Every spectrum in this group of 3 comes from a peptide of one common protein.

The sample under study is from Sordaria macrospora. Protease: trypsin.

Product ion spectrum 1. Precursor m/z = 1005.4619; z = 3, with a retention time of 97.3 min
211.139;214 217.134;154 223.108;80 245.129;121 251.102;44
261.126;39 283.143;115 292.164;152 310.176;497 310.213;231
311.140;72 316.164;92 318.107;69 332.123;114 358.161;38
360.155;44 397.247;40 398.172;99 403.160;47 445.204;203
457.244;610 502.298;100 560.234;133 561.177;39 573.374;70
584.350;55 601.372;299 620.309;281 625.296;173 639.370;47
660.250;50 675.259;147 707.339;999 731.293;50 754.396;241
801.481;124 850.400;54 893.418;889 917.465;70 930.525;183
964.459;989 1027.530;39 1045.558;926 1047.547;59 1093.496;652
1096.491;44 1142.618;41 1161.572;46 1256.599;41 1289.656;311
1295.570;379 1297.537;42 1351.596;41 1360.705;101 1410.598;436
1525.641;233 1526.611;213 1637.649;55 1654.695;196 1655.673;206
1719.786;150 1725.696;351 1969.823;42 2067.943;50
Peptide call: KYPIVSIEDPFAEDDW[+15.9949]EAWSYFYK, probability 0.90
Matched peaks:
- y2, 310.176
- y3, 457.244
- y4, 620.309
- y5, 707.339
- y6, 893.418
- y7, 964.459
- y8, 1093.496
- y9, 1295.570
- y10, 1410.598
- y11, 1525.641
- y12, 1654.695
- y13, 1725.696
- y15, 1969.823
- b2, 292.164
- b4, 502.298
- b5, 601.372
- b7, 801.481
- b8, 930.525
- b9, 1045.558
- b10, 1142.618
- b11, 1289.656
- b12, 1360.705
- b15, 1719.786
- y12-NH3, 1637.649
- b5-NH3, 584.350
- b9-H2O, 1027.530
- a5, 573.374
- int. PF-CO, 217.134
- int. SY-CO, 223.108
- int. PF, 245.129
- int. SY, 251.102
- int. YF-CO, 283.143
- int. PIV, 310.213
- int. YF, 311.140
- int. PFA, 316.164
- int. DW[+15.9949], 318.107
- int. W[+15.9949]E, 332.123
- int. IED, 358.161
- int. DPF, 360.155
- int. PIVS, 397.247
- int. SYF, 398.172
- int. W[+15.9949]EA, 403.160
- int. PFAE, 445.204
- int. PFAED, 560.234
- int. PIVSIE, 639.370
- int. PFAEDD, 675.259

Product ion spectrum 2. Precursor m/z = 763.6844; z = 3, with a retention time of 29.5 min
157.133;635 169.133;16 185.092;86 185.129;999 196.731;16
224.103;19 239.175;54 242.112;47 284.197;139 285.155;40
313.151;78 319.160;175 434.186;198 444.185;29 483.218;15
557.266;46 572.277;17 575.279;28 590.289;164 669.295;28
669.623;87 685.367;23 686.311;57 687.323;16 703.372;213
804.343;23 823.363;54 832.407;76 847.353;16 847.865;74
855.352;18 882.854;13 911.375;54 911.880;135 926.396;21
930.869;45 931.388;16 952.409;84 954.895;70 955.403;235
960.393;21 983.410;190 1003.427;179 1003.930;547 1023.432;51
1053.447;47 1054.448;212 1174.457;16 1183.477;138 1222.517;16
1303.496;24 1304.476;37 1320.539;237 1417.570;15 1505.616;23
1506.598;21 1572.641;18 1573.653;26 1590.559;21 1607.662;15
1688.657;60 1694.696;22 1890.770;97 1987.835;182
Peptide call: AIVPSGASTGQHEAC[+47.9847]ELRDGDK, probability 0.90
Matched peaks:
- y3, 319.160
- y4, 434.186
- y5, 590.289
- y6, 703.372
- y7, 832.407
- y8, 983.410
- y9, 1054.448
- y10, 1183.477
- y11, 1320.539
- y13, 1505.616
- y15^2, 847.353
- y17^2, 911.375
- y18^2, 954.895
- y19^2, 1003.427
- b2, 185.129
- b3, 284.197
- y5-H2O, 572.277
- y6-H2O, 685.367
- y11-NH3, 1303.496
- y18-H2O, 1890.770
- y19-H2O, 1987.835
- a2, 157.133
- int. PS, 185.092
- int. PSG-H2O, 224.103
- int. PSG, 242.112
- int. PSGA, 313.151
- int. RDGD, 444.185

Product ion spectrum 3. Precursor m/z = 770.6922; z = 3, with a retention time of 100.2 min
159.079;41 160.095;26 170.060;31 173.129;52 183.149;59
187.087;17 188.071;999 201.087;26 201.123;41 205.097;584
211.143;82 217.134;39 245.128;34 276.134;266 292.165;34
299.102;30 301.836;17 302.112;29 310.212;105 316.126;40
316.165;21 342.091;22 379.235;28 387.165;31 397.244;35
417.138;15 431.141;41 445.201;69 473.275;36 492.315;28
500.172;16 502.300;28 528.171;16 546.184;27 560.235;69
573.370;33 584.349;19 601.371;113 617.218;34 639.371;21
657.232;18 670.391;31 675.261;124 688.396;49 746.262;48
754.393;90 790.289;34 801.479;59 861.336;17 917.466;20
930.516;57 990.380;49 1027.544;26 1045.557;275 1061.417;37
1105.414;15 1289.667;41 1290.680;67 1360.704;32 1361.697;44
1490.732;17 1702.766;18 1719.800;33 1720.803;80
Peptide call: KYPIVSIEDPFAEDDWEAW, probability 0.99
Matched peaks:
- y1, 205.097
- y2, 276.134
- b2, 292.165
- b4, 502.300
- b5, 601.371
- b6, 688.396
- b7, 801.479
- b8, 930.516
- b9, 1045.557
- b11, 1289.667
- b12, 1360.704
- b15, 1719.800
- y1-H2O, 187.087
- y3-H2O, 387.165
- b5-NH3, 584.349
- b6-H2O, 670.391
- b9-H2O, 1027.544
- b15-NH3, 1702.766
- a5, 573.370
- int. PIV, 310.212
- int. PFA, 316.165
- int. PIVS, 397.244
- int. DDW, 417.138
- int. AEDD, 431.141
- int. YPIV, 473.275
- int. EDDW, 546.184
- int. PFAED, 560.235
- int. PIVSIE, 639.371
- int. PFAEDD, 675.261
- b12 isotope, 1361.697

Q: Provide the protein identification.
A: Enolase (SMACR_00379, A0A8S8ZQ61).

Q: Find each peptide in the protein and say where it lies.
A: AIVPSGASTGQHEACELRDGDK (33-54), KYPIVSIEDPFAEDDWEAW (290-308), KYPIVSIEDPFAEDDWEAWSYFYK (290-313).

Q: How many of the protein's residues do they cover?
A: Sequence coverage: 46/438 residues, 11%.